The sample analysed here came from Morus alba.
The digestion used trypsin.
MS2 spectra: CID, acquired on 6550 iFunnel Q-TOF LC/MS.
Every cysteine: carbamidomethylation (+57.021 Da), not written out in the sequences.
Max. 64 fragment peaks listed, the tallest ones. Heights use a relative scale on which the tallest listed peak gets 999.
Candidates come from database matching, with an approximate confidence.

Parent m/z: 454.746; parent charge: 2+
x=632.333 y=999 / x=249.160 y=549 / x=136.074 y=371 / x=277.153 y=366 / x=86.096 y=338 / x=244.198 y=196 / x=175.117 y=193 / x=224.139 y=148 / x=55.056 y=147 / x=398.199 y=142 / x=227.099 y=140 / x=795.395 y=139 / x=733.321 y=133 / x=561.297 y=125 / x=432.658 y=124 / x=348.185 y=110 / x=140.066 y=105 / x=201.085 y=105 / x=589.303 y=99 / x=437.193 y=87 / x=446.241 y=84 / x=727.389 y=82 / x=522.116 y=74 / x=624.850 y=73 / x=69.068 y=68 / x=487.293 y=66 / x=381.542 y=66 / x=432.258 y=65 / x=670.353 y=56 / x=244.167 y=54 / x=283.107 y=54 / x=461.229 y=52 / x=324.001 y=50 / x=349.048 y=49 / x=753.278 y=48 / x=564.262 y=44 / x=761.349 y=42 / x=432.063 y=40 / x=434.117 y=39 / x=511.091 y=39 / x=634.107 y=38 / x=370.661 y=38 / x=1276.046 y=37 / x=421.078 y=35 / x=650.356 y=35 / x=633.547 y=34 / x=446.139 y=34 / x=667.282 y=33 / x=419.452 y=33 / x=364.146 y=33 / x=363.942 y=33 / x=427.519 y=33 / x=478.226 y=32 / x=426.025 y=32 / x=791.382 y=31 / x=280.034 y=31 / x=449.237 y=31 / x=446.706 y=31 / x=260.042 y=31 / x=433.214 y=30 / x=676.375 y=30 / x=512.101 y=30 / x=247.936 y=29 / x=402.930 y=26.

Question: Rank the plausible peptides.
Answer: LYAESVAR (prob. 0.99)

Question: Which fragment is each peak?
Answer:
175.117,y1
432.258,y4
561.297,y5
632.333,y6
795.395,y7
398.199,y7^2+
277.153,b2
348.185,b3
564.262,b5
249.160,a2
201.085,int. AE
364.146,int. YAE
86.096,immonium L/I
136.074,immonium Y

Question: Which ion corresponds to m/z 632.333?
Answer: You are looking at y6 at m/z 632.333, which corresponds to the last 6 residues (AESVAR), charge 1+.

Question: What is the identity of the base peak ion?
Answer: You are looking at y6 at m/z 632.333, which corresponds to the last 6 residues (AESVAR), charge 1+.

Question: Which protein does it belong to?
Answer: Guanosine nucleotide diphosphate dissociation inhibitor (L484_020326, W9RN40, Morus notabilis), residues 218 to 225 (other genes whose proteins hold it: 1).

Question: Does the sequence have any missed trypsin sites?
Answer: Zero missed sites.